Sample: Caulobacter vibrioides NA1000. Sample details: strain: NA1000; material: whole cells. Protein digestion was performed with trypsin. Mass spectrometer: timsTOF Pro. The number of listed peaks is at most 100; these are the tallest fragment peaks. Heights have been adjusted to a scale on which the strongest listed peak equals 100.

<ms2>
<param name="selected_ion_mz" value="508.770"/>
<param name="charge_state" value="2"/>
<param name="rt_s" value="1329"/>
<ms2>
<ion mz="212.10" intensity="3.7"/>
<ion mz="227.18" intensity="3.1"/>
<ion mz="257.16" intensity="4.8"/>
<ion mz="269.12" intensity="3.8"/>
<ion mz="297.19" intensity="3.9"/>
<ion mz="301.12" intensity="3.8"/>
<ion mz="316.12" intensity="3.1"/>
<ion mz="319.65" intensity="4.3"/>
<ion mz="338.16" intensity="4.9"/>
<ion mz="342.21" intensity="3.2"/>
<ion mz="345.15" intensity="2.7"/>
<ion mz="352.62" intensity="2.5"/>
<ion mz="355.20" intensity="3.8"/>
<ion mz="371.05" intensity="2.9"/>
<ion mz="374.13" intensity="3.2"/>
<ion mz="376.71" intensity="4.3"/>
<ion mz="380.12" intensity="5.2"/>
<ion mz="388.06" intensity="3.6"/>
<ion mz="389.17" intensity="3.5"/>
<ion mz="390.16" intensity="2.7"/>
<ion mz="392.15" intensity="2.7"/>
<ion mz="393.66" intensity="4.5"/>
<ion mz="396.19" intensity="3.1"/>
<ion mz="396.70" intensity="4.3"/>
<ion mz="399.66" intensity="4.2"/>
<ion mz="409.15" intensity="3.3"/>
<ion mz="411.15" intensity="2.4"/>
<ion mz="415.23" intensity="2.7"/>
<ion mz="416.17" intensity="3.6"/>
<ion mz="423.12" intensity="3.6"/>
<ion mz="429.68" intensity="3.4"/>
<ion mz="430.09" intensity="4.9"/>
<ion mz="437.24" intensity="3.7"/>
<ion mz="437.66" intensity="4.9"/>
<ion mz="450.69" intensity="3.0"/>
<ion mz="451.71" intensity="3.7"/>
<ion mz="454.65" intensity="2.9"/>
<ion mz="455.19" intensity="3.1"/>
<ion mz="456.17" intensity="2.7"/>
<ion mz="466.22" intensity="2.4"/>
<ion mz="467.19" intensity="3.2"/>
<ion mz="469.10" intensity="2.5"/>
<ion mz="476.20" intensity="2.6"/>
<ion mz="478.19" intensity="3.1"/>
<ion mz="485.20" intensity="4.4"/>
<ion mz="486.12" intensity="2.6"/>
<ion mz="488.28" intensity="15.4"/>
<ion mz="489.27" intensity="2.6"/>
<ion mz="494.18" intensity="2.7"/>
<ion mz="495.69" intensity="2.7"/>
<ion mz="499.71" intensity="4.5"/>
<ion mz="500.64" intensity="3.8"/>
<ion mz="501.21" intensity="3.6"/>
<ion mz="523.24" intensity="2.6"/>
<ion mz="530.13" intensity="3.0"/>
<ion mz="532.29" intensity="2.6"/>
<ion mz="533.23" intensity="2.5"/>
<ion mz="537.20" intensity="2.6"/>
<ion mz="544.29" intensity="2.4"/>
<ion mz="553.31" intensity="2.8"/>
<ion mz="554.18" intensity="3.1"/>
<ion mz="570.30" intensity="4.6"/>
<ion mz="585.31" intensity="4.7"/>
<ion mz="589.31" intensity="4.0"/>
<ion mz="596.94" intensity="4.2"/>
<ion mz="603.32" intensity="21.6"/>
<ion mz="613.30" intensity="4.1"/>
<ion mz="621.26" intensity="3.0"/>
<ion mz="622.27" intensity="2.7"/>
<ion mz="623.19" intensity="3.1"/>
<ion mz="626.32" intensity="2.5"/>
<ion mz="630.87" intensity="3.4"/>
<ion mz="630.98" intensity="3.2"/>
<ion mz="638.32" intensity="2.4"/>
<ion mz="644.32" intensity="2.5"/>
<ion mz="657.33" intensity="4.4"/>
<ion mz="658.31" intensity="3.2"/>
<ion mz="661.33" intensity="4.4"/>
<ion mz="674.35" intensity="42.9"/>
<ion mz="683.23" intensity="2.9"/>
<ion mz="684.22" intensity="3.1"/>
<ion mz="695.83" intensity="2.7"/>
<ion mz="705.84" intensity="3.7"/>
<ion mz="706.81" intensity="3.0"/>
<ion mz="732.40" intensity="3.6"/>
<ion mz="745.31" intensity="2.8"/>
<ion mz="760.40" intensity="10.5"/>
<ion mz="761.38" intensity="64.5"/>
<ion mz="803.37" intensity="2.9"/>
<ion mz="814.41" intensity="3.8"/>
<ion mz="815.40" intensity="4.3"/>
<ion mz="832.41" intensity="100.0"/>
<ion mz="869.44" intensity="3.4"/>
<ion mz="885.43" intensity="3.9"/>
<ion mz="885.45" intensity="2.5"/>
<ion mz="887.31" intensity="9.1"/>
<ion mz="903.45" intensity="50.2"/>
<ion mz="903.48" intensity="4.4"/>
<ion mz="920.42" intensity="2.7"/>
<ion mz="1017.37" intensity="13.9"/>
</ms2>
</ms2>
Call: IAASADEALR
ID confidence: confident, 99%
Alternative assignments: -
PTMs: none
Chemical formula: C42H73N13O16
Share of listed intensity explained: 49%
Backbone bonds with an ion: 7 of 9
Organism: Caulobacter vibrioides
Residues the ladder does not order: A8-R10
Marked peaks:
488.28  y4
603.32  y5
674.35  y6
761.38  y7
832.41  y8
903.45  y9
658.31  b7
814.41  y8-H2O
815.40  y8-NH3
885.43  y9-H2O